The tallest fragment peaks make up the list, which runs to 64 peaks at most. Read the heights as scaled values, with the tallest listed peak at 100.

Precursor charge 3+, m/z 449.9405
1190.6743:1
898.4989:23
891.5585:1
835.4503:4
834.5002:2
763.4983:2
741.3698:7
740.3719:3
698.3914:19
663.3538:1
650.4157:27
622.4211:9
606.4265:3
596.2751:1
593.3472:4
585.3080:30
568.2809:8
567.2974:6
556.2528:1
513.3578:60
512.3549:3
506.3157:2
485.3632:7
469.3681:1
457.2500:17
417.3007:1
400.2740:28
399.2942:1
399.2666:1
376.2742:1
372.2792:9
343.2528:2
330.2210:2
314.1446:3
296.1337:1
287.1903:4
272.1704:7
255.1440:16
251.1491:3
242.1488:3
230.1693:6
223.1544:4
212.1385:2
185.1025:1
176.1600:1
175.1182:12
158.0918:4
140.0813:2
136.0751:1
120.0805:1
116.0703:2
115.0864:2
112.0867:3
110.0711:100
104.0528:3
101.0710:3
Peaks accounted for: y1 = 175.1182, y2 = 272.1704, y4 = 457.2500, y5 = 585.3080, y6 = 698.3914, y7 = 835.4503, b1 = 287.1903, b2 = 400.2740, b3 = 513.3578, b4 = 650.4157, b5 = 763.4983, b6 = 891.5585, y1-NH3 = 158.0918, y2-NH3 = 255.1440, y5-NH3 = 568.2809, a2 = 372.2792, a3 = 485.3632, a4 = 622.4211, int(LH-CO) = 223.1544, int(IQ) = 242.1488, int(LH) = 251.1491, int(QGQ) = 314.1446, Imm-Q = 101.0710, Imm-H = 110.0711, Imm-R-NH3 = 112.0867, cleaved tag = 230.1693
Leading candidate: (+229.16)-GILHIQGQPR
Confidence in the match: very high
Bond coverage: 8 of 9
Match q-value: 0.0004
Stretches of unproven order: G7-Q8

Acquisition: The sample under study is from Nematostella vectensis. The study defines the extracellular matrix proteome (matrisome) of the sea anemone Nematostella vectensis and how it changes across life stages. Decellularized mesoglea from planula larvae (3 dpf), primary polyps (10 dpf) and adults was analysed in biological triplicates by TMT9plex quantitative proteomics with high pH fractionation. Experimental condition: material: decellularized mesoglea (extracellular matrix). Digestion enzyme: trypsin. The instrument was Q Exactive.